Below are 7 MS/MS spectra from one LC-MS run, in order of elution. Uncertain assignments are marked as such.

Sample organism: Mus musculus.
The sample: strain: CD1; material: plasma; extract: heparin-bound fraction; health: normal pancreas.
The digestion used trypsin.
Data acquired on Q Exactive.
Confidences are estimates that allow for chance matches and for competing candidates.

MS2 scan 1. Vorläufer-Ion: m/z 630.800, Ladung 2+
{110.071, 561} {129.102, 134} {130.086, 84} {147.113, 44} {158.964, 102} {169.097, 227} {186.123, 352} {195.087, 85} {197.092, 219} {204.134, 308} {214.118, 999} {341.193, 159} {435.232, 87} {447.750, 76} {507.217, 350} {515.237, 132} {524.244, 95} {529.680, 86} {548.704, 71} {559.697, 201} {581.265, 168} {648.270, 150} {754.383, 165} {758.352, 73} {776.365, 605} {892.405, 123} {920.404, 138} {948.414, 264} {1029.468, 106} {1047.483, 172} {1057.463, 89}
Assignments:
  147.113 y1 +K
  204.134 y2 +G
  341.193 y3 +H
  754.383 y7
  948.414 y9 +GD(+21.98)
  1047.483 y10 +V
  524.244 y10++
  581.265 y11++ +N
  214.118 b2 +VN
  507.217 b5 +VGD(+21.98)
  920.404 b9
  1057.463 b10 +H
  129.102 y1-H2O
  130.086 y1-NH3
  1029.468 y10-H2O
  515.237 y10-H2O++
  197.092 b2-NH3
  186.123 a2
  195.087 internal HG
  110.071 H immonium
Candidate peptides:
#1 VNVGDPTSQHGK plus a sodium ion in place of a proton (+21.982 Da), site not determined	90%

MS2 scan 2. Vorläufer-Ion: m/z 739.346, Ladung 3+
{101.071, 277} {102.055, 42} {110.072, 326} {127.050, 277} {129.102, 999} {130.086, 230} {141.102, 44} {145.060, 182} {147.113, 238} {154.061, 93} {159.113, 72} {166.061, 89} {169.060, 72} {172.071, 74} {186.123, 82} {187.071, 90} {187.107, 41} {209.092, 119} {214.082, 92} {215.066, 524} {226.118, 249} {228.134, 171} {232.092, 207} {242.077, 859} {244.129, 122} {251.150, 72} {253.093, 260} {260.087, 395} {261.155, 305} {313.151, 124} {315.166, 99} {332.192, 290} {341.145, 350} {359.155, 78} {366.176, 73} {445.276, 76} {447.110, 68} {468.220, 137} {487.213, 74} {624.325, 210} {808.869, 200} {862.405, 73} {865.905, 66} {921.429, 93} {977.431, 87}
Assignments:
  147.113 y1 +K
  261.155 y2 +N
  332.192 y3 +A
  445.276 y4 +I
  862.405 y7 +C(+57.02)QE
  977.431 y8 +D
  808.869 y14++
  260.087 b2 +(+57.02)-DS
  359.155 b3 +V
  487.213 b4 +Q
  129.102 y1-H2O
  130.086 y1-NH3
  244.129 y2-NH3
  315.166 y3-NH3
  242.077 b2-H2O
  341.145 b3-H2O
  145.060 a1
  232.092 a2
  159.113 internal SV-CO
  186.123 internal GK
  187.107 internal SV
  228.134 internal VQ
  251.150 internal IH
  253.093 internal HD
  366.176 internal IHD
  101.071 Q immonium
  102.055 E immonium
  110.072 H immonium
Candidate peptides:
#1 (+57.02)-DSVQIHDTTGKDC(+57.02)QEIANK	75%

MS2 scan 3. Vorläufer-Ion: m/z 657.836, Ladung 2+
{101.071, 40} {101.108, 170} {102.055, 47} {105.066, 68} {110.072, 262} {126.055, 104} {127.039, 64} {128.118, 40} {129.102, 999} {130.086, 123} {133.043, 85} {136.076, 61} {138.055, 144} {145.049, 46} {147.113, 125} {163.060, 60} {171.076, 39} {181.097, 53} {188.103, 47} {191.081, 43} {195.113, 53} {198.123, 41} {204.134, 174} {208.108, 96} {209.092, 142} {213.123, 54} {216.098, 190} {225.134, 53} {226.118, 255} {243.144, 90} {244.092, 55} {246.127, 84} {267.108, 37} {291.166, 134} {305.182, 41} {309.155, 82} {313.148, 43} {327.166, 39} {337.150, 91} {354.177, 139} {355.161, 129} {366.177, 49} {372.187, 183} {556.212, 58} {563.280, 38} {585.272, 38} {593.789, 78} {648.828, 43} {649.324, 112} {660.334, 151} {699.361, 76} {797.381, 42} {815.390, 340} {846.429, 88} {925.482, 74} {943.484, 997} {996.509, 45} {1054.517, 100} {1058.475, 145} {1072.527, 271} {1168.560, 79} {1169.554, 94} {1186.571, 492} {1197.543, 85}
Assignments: no ion series assigned
Candidate peptides: none found

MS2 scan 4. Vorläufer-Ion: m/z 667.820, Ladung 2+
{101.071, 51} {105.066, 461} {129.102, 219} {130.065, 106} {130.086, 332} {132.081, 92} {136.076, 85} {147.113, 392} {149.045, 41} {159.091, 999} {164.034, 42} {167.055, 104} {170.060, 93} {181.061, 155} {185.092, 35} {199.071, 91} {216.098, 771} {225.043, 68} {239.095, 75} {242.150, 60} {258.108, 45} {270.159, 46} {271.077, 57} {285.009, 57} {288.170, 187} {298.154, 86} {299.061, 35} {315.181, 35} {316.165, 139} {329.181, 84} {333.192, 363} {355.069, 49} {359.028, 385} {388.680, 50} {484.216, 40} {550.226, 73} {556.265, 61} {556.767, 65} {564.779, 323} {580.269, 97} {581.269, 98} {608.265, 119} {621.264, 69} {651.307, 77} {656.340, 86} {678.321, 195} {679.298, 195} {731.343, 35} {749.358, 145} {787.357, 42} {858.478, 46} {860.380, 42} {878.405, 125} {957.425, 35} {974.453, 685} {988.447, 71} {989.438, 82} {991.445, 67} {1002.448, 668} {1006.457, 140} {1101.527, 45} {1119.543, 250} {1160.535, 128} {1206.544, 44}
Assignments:
  147.113 y1 +K
  333.192 y2 +W
  656.340 y5 +PPE
  878.405 y7 +E(+21.98)A
  1006.457 y8 +Q
  1119.543 y9 +L
  216.098 b2 +SQ
  329.181 b3 +L
  608.265 b5 +QE(+21.98)
  679.298 b6 +A
  1002.448 b9 +PPE
  129.102 y1-H2O
  130.086 y1-NH3
  315.181 y2-H2O
  316.165 y2-NH3
  988.447 y8-H2O
  989.438 y8-NH3
  1101.527 y9-H2O
  199.071 b2-NH3
  580.269 a5
  651.307 a6
  974.453 a9
  242.150 internal QL
  101.071 Q immonium
  159.091 W immonium
Candidate peptides:
#1 SQLQEAPPEWK and a sodium ion in place of a proton (+21.982 Da), position not fixed by the fragments	90%

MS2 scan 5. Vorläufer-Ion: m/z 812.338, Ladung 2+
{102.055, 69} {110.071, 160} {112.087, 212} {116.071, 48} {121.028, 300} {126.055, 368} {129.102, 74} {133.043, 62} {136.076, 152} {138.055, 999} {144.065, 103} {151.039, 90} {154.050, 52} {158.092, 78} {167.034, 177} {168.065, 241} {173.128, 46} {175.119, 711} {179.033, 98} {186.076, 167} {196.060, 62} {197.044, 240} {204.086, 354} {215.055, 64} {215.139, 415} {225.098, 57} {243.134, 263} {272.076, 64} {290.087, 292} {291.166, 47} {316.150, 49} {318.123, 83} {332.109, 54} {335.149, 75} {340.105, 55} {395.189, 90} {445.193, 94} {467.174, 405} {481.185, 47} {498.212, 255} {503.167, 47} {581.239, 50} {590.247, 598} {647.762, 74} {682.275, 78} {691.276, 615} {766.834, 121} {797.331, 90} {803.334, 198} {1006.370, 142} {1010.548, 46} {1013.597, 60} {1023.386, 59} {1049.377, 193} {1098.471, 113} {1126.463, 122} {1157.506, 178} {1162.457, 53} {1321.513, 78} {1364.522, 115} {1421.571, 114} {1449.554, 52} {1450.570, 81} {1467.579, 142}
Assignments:
  175.119 y1 +R
  335.149 y2 +C(+57.02)
  498.212 y3 +Y
  1157.506 y9
  647.762 y10++ +D(+21.98)
  691.276 y11++ +S
  243.134 b2 +LE
  467.174 b4 +SD(+21.98)
  1126.463 b10
  1449.554 b12 +YC(+57.02)
  158.092 y1-NH3
  318.123 y2-NH3
  481.185 y3-NH3
  1364.522 y11-NH3
  682.275 y11-H2O++
  215.139 a2
  1098.471 a10
  1421.571 a12
  803.334 p-H2O++
  102.055 E immonium
  112.087 R-NH3 immonium
  133.043 C(cam) immonium
  136.076 Y immonium
Candidate peptides:
#1 LESDISAQMEYC(+57.02)R plus a sodium ion in place of a proton (+21.982 Da), site not determined	90%

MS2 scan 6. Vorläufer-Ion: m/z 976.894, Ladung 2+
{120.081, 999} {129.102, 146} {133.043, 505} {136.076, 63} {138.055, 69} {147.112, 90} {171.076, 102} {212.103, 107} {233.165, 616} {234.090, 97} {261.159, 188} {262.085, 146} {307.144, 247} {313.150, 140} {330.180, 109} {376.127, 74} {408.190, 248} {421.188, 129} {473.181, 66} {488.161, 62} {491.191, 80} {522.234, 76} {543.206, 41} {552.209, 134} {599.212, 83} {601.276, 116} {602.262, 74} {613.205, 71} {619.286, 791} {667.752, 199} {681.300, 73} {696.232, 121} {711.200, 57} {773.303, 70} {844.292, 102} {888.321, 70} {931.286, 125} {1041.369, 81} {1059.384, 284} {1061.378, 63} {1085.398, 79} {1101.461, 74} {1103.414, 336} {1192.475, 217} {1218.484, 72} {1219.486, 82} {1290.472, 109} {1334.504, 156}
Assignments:
  147.112 y1 +K
  307.144 y2 +C(+57.02)
  408.190 y3 +T
  619.286 y5 +PN
  261.159 b2 +FL
  421.188 b3 +C(+57.02)
  522.234 b4 +T
  888.321 b8
  1219.486 b11 +PYA
  1334.504 b12 +D
  129.102 y1-H2O
  601.276 y5-H2O
  602.262 y5-NH3
  233.165 a2
  212.103 internal PN
  234.090 internal C(+57.02)T-CO
  262.085 internal C(+57.02)T
  313.150 internal PNT
  376.127 internal NTC(+57.02)
  473.181 internal PNTC(+57.02)
  120.081 F immonium
  133.043 C(cam) immonium
  136.076 Y immonium
Candidate peptides:
#1 FLC(+57.02)TGGVDPYADPNTC(+57.02)K, carrying a calcium ion in place of two protons (+37.947 Da) at an undetermined site	90%

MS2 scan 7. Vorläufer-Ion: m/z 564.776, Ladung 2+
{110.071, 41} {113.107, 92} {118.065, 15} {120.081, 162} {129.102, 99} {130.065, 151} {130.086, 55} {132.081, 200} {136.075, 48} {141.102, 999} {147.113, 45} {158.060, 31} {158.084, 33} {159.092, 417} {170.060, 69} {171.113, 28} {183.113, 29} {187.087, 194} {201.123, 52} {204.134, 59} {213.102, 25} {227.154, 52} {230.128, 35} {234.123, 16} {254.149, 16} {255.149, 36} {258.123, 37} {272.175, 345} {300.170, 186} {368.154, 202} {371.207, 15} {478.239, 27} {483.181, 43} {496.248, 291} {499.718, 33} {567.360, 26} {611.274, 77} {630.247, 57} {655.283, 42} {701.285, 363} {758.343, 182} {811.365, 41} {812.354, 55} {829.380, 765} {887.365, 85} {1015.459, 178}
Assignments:
  147.113 y1 +K
  204.134 y2 +G
  611.274 y6
  758.343 y7 +F
  829.380 y8 +A
  1015.459 y9 +W
  300.170 b2 +LW
  371.207 b3 +A
  655.283 b5 +FD(+21.98)
  129.102 y1-H2O
  130.086 y1-NH3
  811.365 y8-H2O
  812.354 y8-NH3
  499.718 y9-NH3++
  272.175 a2
  230.128 internal WA-CO
  258.123 internal WA
  120.081 F immonium
  159.092 W immonium
Candidate peptides:
#1 LWAFDAAQGK with a sodium ion in place of a proton (+21.982 Da); the site is not settled	90%